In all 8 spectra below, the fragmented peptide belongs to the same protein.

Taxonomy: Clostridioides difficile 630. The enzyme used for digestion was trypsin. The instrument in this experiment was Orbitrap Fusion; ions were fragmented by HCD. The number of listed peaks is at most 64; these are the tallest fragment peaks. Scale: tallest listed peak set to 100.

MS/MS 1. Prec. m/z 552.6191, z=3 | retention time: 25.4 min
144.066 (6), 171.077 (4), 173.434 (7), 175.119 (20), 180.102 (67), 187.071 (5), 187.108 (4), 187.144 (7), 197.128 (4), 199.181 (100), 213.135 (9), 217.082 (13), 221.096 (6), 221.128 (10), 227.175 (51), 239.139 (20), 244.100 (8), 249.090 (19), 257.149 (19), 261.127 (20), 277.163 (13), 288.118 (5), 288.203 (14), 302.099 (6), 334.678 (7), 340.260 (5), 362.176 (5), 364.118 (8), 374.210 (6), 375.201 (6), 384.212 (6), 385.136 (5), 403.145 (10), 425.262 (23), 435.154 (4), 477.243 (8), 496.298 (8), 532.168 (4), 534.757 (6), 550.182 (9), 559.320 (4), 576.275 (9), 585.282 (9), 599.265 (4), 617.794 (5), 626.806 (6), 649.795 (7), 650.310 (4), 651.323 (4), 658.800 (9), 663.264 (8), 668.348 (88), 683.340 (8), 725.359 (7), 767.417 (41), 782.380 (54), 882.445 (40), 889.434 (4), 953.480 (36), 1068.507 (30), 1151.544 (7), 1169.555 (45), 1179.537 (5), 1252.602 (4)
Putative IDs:
1) IIIM(+15.99)TDADVDGAHIR 0.99
Explained peaks: y1 175.119 | int. DA 187.071 | a2 199.181 | y3^2+ 213.135 | int. TD 217.082 | int. M(+15.99)T-CO 221.096 | b2 227.175 | int. M(+15.99)T 249.090 | int. IM(+15.99) 261.127 | y5^2+ 277.163 | int. TDA 288.118 | y2 288.203 | int. DAD 302.099 | y6^2+ 334.678 | b3 340.260 | int. IM(+15.99)T 362.176 | int. M(+15.99)TD 364.118 | int. IIM(+15.99) 374.210 | y7^2+ 384.212 | int. TDAD 403.145 | y3 425.262 | int. M(+15.99)TDA 435.154 | y9^2+ 477.243 | y4 496.298 | y10^2+ 534.757 | y11-H2O^2+ 576.275 | y11^2+ 585.282 | y12-H2O^2+ 649.795 | y6-NH3 651.323 | y12^2+ 658.800 | y6 668.348 | y7 767.417 | y8 882.445 | b8 889.434 | y9 953.480 | y10 1068.507 | y11-H2O 1151.544 | y11 1169.555

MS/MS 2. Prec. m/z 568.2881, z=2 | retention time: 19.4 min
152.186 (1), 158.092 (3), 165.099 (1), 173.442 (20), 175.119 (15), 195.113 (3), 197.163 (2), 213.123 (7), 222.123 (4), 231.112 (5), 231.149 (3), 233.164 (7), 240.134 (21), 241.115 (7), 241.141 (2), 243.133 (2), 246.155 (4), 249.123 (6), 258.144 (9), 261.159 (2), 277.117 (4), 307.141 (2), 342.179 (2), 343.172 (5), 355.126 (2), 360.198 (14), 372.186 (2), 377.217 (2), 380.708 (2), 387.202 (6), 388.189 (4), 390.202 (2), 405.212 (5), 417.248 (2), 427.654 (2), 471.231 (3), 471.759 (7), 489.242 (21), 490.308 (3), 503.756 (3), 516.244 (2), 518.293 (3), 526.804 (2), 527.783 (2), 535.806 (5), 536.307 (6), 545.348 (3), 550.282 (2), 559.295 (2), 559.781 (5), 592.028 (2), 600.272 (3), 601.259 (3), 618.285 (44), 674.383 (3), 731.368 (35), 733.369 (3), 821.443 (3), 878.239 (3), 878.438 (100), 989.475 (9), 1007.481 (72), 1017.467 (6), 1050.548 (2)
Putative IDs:
1) KEFIEENAR 0.90
Explained peaks: y1-NH3 158.092 | y1 175.119 | int. FI-CO 233.164 | b2-H2O 240.134 | b2-NH3 241.115 | int. IE 243.133 | y2 246.155 | int. EF-CO 249.123 | b2 258.144 | int. FI 261.159 | int. EF 277.117 | y3-NH3 343.172 | y3 360.198 | a3 377.217 | b3-H2O 387.202 | b3-NH3 388.189 | int. EFI 390.202 | b3 405.212 | y4-H2O 471.231 | y4 489.242 | b4 518.293 | p-NH3^2+ 559.781 | y5-H2O 600.272 | y5-NH3 601.259 | y5 618.285 | y6 731.368 | y7 878.438 | y8-H2O 989.475 | y8 1007.481

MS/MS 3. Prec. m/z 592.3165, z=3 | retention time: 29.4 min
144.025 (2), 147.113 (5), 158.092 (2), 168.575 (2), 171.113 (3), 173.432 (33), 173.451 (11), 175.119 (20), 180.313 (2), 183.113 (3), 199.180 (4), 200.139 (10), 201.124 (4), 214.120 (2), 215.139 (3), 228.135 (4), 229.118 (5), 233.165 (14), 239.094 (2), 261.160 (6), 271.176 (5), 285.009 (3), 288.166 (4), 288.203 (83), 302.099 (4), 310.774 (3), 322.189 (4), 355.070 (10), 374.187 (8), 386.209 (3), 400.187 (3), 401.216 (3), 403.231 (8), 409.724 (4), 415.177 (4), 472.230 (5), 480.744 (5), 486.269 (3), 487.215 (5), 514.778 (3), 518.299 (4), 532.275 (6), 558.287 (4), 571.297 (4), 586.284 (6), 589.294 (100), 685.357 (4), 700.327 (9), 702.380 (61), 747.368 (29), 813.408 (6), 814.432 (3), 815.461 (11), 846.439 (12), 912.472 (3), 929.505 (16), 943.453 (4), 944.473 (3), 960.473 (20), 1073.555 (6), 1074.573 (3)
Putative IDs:
1) FLKENDVNLLGEDIR 0.99
Explained peaks: y1-NH3 158.092 | int. LG 171.113 | y1 175.119 | int. NL-CO 200.139 | int. DI-CO 201.124 | int. VN 214.120 | int. NL 228.135 | int. DI 229.118 | a2 233.165 | b2 261.160 | y2-NH3 271.176 | y2 288.203 | int. GED 302.099 | b6^2+ 374.187 | y3-NH3 386.209 | y3 403.231 | b8-NH3^2+ 472.230 | b8^2+ 480.744 | int. KEND 487.215 | b4 518.299 | y4 532.275 | y5 589.294 | y6-NH3 685.357 | y6 702.380 | b6 747.368 | y14^2+ 814.432 | y7 815.461 | b7 846.439 | y8-NH3 912.472 | y8 929.505 | b8-NH3 943.453 | b8 960.473 | b9 1073.555

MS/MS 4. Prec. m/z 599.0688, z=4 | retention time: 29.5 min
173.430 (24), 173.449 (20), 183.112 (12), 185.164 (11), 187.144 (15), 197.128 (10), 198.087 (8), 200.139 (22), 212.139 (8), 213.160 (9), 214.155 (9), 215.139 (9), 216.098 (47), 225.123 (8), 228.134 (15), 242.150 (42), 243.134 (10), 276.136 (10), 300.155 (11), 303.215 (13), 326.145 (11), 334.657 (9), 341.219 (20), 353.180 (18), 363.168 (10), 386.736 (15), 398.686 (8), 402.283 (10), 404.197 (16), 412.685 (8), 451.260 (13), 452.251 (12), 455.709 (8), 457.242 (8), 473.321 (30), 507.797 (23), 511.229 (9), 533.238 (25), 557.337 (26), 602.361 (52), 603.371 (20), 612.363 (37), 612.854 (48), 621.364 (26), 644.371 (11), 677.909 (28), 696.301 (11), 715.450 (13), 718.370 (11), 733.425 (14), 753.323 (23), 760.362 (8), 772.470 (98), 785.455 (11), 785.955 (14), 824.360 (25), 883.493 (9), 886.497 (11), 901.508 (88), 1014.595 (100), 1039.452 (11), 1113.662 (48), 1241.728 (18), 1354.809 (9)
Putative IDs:
1) M(+15.99)KQEYGASQIQVLEGLEAVRK 0.99
Explained peaks: int. VL-CO 185.164 | int. SQ-H2O 198.087 | int. QV-CO 200.139 | b2-CH4SO 212.139 | int. VL 213.160 | int. QI-CO 214.155 | int. LE-CO 215.139 | int. SQ 216.098 | int. LE-H2O 225.123 | int. QV 228.134 | int. QI 242.150 | int. LE 243.134 | b2 276.136 | int. LEG 300.155 | y2 303.215 | int. IQV 341.219 | y7^2+ 386.736 | y3 402.283 | b3 404.197 | b7^2+ 412.685 | y8^2+ 451.260 | int. SQIQ 457.242 | y4 473.321 | y9^2+ 507.797 | b9-H2O^2+ 511.229 | b4 533.238 | y10^2+ 557.337 | y5 602.361 | y11-H2O^2+ 612.363 | y11-NH3^2+ 612.854 | y11^2+ 621.364 | y12^2+ 677.909 | b5 696.301 | y6 715.450 | y13-NH3^2+ 733.425 | b6 753.323 | b7-CH4SO 760.362 | y7 772.470 | y14^2+ 785.455 | y14^2+ isotope 785.955 | b7 824.360 | y8-H2O 883.493 | y8 901.508 | y9 1014.595 | b9 1039.452 | y10 1113.662 | y11 1241.728 | y12 1354.809

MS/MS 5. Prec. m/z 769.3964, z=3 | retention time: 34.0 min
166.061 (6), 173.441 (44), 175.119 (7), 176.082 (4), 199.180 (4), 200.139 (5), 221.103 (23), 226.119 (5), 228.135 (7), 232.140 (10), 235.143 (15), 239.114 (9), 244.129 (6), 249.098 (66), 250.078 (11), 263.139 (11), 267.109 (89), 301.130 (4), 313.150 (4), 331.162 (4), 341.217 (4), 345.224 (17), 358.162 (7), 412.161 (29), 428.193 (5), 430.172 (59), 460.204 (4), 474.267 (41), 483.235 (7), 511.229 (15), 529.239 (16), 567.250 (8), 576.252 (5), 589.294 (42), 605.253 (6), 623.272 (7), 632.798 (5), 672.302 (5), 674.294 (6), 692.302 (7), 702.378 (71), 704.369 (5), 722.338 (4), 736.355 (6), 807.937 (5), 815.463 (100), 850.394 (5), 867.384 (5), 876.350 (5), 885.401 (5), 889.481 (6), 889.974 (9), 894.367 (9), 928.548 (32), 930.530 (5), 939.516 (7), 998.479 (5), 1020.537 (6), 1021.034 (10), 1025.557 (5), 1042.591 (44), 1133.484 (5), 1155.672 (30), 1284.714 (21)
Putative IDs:
1) EHYVYSDKELNILLDEIGR 0.99
Explained peaks: y1 175.119 | int. LN-CO 200.139 | int. LN 228.135 | y2 232.140 | int. YV-CO 235.143 | a2 239.114 | int. DK 244.129 | b2-H2O 249.098 | int. YV 263.139 | b2 267.109 | int. HY 301.130 | int. SDK-H2O 313.150 | int. SDK 331.162 | int. LNI 341.217 | y3 345.224 | int. LDE 358.162 | b3-H2O 412.161 | b3 430.172 | int. SDKE 460.204 | y4 474.267 | b4-H2O 511.229 | b4 529.239 | b9-H2O^2+ 567.250 | b9^2+ 576.252 | y5 589.294 | b10^2+ 632.798 | b5-H2O 674.294 | b5 692.302 | y6 702.378 | y14^2+ 807.937 | y7 815.463 | b7-H2O 876.350 | b7 894.367 | y8 928.548 | y17^2+ 1020.537 | y17^2+ isotope 1021.034 | y9-NH3 1025.557 | y9 1042.591 | b9-H2O 1133.484 | y10 1155.672 | y11 1284.714

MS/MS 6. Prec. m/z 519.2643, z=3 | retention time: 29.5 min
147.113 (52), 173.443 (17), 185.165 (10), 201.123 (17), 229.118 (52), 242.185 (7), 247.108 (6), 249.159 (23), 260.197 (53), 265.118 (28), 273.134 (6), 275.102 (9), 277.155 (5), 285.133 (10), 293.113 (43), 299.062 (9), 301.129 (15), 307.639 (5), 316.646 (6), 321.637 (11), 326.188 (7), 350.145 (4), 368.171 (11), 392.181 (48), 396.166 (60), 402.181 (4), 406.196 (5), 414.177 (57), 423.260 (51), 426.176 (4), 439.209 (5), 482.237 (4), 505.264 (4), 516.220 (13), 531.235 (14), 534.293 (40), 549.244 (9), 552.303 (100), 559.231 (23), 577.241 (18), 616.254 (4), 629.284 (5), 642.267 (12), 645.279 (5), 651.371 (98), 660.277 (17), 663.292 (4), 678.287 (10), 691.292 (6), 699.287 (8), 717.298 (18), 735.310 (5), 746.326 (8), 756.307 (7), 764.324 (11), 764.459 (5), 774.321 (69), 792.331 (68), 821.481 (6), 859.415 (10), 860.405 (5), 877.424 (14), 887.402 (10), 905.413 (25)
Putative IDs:
1) EFHYTGGLVEYIK 0.99
Explained peaks: y1 147.113 | int. VE-CO 201.123 | int. VE 229.118 | y2-H2O 242.185 | int. YT-H2O 247.108 | int. YI-CO 249.159 | y2 260.197 | int. YT 265.118 | int. HY-CO 273.134 | int. EY-H2O 275.102 | int. YI 277.155 | int. FH 285.133 | int. EY 293.113 | int. HY 301.129 | y5^2+ 326.188 | int. VEY 392.181 | b3-H2O 396.166 | int. EYI 406.196 | b3 414.177 | y3 423.260 | int. LVEY 505.264 | y4-H2O 534.293 | a4 549.244 | y4 552.303 | b4-H2O 559.231 | b4 577.241 | y5 651.371 | b5-H2O 660.277 | b5 678.287 | b6-H2O 717.298 | b6 735.310 | y6 764.459 | b7-H2O 774.321 | b7 792.331 | y7 821.481 | a8 877.424 | b8-H2O 887.402 | b8 905.413

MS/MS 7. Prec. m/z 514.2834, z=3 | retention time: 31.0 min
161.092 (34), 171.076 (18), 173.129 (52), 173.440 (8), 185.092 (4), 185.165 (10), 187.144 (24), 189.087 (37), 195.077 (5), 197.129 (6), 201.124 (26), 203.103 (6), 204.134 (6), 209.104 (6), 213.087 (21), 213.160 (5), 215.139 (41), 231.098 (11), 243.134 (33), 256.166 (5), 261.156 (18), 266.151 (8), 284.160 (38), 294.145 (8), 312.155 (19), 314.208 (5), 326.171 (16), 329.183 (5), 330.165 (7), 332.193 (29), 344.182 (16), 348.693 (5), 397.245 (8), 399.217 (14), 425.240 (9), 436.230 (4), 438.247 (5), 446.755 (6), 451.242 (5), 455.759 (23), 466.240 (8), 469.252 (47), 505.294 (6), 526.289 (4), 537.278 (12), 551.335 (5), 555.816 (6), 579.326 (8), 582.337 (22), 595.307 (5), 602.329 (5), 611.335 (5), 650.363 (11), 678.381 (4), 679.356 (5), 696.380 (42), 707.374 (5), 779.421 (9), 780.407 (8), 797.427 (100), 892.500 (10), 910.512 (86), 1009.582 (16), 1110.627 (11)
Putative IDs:
1) STLETVLTNLHAGGK 0.99
Explained peaks: a2 161.092 | b2-H2O 171.076 | int. TV-CO 173.129 | int. VL-CO 185.165 | int. TL-CO 187.144 | b2 189.087 | int. TL-H2O 197.129 | int. TV 201.124 | int. ET-CO 203.103 | y2 204.134 | int. HA 209.104 | int. ET-H2O 213.087 | int. VL 213.160 | int. TL 215.139 | int. ET 231.098 | int. LE 243.134 | y3 261.156 | b3-H2O 284.160 | int. ETV-H2O 312.155 | int. TVL 314.208 | int. TLE-H2O 326.171 | int. LTN 329.183 | int. ETV 330.165 | y4 332.193 | int. TLE 344.182 | y7^2+ 348.693 | y8^2+ 399.217 | int. NLHA 436.230 | y9-H2O^2+ 446.755 | y9^2+ 455.759 | int. TNLH 466.240 | y5 469.252 | y10^2+ 505.294 | y11^2+ 555.816 | y6 582.337 | y12-H2O^2+ 611.335 | y7-NH3 679.356 | y7 696.380 | y8-H2O 779.421 | y8-NH3 780.407 | y8 797.427 | y9-H2O 892.500 | y9 910.512 | y10 1009.582 | y11 1110.627

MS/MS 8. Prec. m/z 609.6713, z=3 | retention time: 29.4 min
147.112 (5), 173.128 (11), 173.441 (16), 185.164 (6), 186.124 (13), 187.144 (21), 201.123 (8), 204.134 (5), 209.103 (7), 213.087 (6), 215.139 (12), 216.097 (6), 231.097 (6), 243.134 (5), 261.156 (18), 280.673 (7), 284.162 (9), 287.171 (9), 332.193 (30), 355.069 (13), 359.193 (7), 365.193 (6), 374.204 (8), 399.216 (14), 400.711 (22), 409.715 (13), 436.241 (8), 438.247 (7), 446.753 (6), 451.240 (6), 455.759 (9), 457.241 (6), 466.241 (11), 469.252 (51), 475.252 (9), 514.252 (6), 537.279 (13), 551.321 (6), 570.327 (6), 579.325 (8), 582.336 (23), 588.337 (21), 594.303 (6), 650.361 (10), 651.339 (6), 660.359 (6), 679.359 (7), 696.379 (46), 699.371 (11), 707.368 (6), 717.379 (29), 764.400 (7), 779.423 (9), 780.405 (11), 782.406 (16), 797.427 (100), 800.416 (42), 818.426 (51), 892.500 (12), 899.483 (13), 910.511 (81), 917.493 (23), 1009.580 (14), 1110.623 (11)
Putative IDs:
1) TGKSTLETVLTNLHAGGK 0.99
Explained peaks: y1 147.112 | int. TV-CO 173.128 | y2-H2O 186.124 | int. TL-CO 187.144 | int. TV 201.123 | y2 204.134 | int. HA 209.103 | int. ET-H2O 213.087 | int. TL 215.139 | int. TN 216.097 | int. ET 231.097 | int. LE 243.134 | y3 261.156 | b3 287.171 | y4 332.193 | b7^2+ 359.193 | int. NLH 365.193 | b4 374.204 | y8^2+ 399.216 | b8-H2O^2+ 400.711 | b8^2+ 409.715 | y9-H2O^2+ 446.753 | y9^2+ 455.759 | b5-H2O 457.241 | int. TNLH 466.241 | y5 469.252 | b5 475.252 | b6-H2O 570.327 | y6 582.336 | b6 588.337 | y7-NH3 679.359 | y7 696.379 | b7-H2O 699.371 | b7 717.379 | y8-H2O 779.423 | y8-NH3 780.405 | y8 797.427 | b8-H2O 800.416 | b8 818.426 | y9-H2O 892.500 | b9-H2O 899.483 | y9 910.511 | b9 917.493 | y10 1009.580 | y11 1110.623

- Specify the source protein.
  DNA gyrase subunit B (gyrB, Q18C89).

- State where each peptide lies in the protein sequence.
  MKQEYGASQIQVLEGLEAVRK (1-21), TGKSTLETVLTNLHAGGK (85-102), STLETVLTNLHAGGK (88-102), EFHYTGGLVEYIK (215-227), FLKENDVNLLGEDIR (302-316), IIIMTDADVDGAHIR (492-506), EHYVYSDKELNILLDEIGR (542-560), KEFIEENAR (618-626).

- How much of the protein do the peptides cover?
  Coverage 17% (110/633 residues).